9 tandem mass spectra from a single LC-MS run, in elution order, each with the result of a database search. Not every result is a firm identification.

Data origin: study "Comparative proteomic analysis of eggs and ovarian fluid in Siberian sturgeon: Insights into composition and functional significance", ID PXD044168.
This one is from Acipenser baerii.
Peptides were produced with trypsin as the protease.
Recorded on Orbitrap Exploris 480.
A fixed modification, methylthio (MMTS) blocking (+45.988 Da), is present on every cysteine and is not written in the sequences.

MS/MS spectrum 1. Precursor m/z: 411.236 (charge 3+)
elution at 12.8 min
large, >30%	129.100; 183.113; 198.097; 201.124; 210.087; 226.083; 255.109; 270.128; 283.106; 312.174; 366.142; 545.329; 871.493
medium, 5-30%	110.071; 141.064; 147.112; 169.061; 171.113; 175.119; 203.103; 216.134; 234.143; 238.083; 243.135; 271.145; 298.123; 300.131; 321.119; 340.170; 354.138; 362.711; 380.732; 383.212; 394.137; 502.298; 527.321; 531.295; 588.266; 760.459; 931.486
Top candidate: EVLESKPTISK at M+1 (high)
Assignments:
147.112: y1
234.143: y2
545.329: y5
760.459: y7
380.732: y7++
216.134: y2-H2O
527.321: y5-H2O
871.493: y8-H2O
383.212: b7-H2O++
201.124: a2

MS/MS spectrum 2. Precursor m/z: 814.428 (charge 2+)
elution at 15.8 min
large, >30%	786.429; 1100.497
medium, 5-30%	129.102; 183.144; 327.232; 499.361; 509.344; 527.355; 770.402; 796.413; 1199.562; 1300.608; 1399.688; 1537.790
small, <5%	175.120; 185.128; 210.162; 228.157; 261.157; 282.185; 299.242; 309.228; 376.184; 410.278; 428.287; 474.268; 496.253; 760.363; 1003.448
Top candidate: KVVTVPGGEGNDEVAR at M+1 (very high)
Assignments:
175.120: y1
474.268: y4
760.363: y7
1003.448: y10
1100.497: y11
1199.562: y12
1300.608: y13
1399.688: y14
428.287: b4
527.355: b5
210.162: b2-H2O
309.228: b3-H2O
410.278: b4-H2O
509.344: b5-H2O
299.242: a3
499.361: a5

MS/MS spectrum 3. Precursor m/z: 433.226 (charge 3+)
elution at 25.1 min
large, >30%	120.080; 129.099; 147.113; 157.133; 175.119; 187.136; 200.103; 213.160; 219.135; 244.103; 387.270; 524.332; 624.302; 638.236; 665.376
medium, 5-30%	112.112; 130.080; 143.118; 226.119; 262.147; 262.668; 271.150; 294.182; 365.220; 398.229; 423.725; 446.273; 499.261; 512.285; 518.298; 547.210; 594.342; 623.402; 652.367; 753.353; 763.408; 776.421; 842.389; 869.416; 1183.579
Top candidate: IADKNNEFAFK at M+1 (very high)
Assignments:
147.113: y1
294.182: y2
365.220: y3
512.285: y4
869.416: y7
499.261: y8++
1183.579: y10
624.302: y5-NH3
157.133: a2
120.080: immonium F

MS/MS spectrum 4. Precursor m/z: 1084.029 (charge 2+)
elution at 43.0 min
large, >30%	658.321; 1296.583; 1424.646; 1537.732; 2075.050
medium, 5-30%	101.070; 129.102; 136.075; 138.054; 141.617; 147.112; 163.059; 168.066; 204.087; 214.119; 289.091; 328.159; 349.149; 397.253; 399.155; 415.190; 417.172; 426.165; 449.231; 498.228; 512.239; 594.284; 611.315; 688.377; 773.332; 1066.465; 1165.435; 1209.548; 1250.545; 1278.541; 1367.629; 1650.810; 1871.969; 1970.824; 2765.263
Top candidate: VNNSTILGASGDYADYQHLK at M+1 (very high)
Assignments:
147.112: y1
397.253: y3
688.377: y5
1209.548: y10
1296.583: y11
1367.629: y12
1424.646: y13
1537.732: y14
1650.810: y15
214.119: b2
328.159: b3
415.190: b4
129.102: y1-H2O
498.228: b5-H2O
611.315: b6-H2O
417.172: internal NNST
101.070: immonium Q
136.075: immonium Y

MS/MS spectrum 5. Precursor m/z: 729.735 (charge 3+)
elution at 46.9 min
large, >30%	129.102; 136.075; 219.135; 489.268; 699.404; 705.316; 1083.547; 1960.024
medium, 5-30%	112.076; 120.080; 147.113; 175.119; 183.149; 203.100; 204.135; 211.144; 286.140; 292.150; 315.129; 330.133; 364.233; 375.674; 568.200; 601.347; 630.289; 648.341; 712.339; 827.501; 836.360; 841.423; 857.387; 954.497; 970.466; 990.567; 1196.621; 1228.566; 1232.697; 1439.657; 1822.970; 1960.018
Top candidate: LLHGEQYLELYKPLPTSGK at M+1 (very high)
Assignments:
147.113: y1
204.135: y2
489.268: y5
699.404: y7
827.501: y8
990.567: y9
1232.697: y11
1822.970: y16
1960.018: y17
364.233: b3
841.423: b7
954.497: b8
1083.547: b9
1196.621: b10
129.102: y1-H2O
183.149: internal PL-CO
211.144: internal PL
286.140: internal PTS
315.129: internal GEQ
136.075: immonium Y

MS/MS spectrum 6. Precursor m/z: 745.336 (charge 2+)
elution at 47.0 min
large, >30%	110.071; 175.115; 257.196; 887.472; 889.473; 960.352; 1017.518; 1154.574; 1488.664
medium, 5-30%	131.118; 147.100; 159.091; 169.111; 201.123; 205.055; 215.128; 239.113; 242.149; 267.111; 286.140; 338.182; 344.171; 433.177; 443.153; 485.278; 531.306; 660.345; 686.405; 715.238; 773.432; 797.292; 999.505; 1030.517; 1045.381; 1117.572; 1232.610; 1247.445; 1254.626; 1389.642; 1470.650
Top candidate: ACNHENIEGIWR at M+2 (high)
Assignments:
531.306: y4
660.345: y5
773.432: y6
887.472: y7
715.238: b6
344.171: y2-NH3
999.505: y8-NH3
110.071: immonium H
159.091: immonium W

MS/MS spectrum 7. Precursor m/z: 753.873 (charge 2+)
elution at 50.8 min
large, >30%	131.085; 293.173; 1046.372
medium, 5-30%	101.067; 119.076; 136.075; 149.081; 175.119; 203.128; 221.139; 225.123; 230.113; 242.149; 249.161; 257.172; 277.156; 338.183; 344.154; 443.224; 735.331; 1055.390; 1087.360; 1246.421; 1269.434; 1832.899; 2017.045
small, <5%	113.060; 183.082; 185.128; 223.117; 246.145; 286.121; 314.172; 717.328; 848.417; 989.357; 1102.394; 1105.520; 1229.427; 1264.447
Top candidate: TQNVYELQEVGVQ (high)
Assignments:
246.145: y2
230.113: b2
344.154: b3
443.224: b4
735.331: b6
848.417: b7
1105.520: b9
717.328: b6-H2O
136.075: immonium Y

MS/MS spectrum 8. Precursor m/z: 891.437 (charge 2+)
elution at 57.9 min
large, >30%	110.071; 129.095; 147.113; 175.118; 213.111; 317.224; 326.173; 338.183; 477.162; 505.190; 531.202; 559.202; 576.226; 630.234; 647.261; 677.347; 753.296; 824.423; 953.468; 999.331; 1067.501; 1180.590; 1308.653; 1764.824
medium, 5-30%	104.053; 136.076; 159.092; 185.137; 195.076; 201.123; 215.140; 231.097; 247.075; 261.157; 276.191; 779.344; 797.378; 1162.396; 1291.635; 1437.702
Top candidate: ETLEQLNEFSESLNK at M+1 (very high)
Assignments:
147.113: y1
261.157: y2
677.347: y6
824.423: y7
953.468: y8
1067.501: y9
1180.590: y10
1308.653: y11
1437.702: y12
231.097: b2
1291.635: y11-NH3
326.173: b3-H2O

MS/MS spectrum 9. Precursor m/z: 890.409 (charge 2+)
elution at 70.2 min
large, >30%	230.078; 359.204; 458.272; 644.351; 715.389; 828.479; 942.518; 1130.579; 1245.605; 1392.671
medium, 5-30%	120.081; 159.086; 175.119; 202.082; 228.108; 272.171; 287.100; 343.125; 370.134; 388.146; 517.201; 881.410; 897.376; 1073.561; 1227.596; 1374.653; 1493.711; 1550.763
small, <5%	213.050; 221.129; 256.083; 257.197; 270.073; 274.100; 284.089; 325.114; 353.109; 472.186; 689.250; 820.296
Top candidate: NN(+0.98)GTFDGMNLAWVSPR (low); or N(+0.98)NGTFDGMNLAWVSPR (low)
The doubt is over which residue is modified.
Assignments, assuming the first:
175.119: y1
272.171: y2
359.204: y3
458.272: y4
644.351: y5
715.389: y6
828.479: y7
942.518: y8
1073.561: y9
1130.579: y10
1245.605: y11
1392.671: y12
1493.711: y13
230.078: b2
287.100: b3
388.146: b4
1227.596: y11-H2O
1374.653: y12-H2O
213.050: b2-NH3
270.073: b3-NH3
370.134: b4-H2O
517.201: b5-H2O
689.250: b7-H2O
820.296: b8-H2O
202.082: a2
881.410: p-H2O++
120.081: immonium F